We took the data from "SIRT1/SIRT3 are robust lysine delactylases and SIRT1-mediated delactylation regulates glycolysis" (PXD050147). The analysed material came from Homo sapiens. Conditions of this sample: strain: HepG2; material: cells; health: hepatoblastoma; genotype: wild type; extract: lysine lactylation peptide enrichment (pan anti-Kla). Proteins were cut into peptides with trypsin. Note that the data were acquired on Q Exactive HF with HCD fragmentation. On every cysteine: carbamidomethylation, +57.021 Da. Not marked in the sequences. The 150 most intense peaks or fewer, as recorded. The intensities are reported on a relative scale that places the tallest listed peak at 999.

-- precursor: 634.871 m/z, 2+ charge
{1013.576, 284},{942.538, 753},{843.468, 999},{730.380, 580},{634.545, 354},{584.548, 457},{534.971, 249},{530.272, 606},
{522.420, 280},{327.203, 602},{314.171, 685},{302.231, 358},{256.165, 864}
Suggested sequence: AALAVLK(+72.02)SGNPR 40% / other 60%
Peak annotations: b3 (256.165), b4 (327.203), y5 (530.272), y6 (730.380), y7 (843.468), y8 (942.538), y9 (1013.576)